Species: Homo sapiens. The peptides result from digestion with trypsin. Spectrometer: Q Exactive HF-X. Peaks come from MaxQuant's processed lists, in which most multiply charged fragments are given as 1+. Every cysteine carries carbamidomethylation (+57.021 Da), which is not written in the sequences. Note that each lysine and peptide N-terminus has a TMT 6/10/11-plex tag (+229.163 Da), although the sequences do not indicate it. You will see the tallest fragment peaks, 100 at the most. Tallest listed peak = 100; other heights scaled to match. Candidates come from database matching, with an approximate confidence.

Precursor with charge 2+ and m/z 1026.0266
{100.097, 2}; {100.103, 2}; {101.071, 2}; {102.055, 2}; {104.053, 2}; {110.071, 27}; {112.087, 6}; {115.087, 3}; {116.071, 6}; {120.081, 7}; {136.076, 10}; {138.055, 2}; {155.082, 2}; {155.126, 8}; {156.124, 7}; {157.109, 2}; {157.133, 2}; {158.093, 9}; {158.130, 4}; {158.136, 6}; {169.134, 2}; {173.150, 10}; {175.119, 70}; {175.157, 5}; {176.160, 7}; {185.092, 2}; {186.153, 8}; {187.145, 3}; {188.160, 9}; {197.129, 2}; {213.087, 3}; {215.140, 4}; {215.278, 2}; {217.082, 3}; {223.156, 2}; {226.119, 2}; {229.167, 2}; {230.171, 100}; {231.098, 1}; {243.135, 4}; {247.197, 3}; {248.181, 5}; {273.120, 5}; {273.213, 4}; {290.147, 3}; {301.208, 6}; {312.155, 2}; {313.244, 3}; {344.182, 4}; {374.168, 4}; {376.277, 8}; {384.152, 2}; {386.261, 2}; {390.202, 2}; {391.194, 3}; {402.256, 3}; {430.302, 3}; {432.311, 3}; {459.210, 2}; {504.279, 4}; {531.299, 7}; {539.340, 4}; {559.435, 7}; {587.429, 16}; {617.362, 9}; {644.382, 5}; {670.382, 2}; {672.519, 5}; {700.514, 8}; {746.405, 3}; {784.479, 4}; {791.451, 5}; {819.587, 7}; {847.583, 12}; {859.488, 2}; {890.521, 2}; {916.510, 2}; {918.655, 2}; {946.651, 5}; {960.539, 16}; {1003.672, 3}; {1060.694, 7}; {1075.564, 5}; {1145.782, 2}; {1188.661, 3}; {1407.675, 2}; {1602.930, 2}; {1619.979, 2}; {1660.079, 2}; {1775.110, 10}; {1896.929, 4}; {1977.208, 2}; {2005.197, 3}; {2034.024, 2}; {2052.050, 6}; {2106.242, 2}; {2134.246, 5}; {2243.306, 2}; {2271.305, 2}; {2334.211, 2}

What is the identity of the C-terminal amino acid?
Arginine [R].

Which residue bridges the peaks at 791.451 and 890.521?
Between the peaks lies a gap of 99.070, matching valine (V), for which the residue mass is 99.068.

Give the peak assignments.
y1 +R	175.119
y11	1407.675
b1 +A	301.208
b2 +T	402.256
b3 +E	531.299
b4 +L	644.382
b5 +F	791.451
b6 +V	890.521
y1-H2O	157.109
y1-NH3	158.093
a1	273.213
int TEL	344.182
int ELF	390.202
imm Q	101.071
imm E	102.055
imm R-NH3	112.087
imm F	120.081
imm Y	136.076
whole tag	230.171

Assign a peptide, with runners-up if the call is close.
ATELFVQCLATYSYR (confidence 0.99)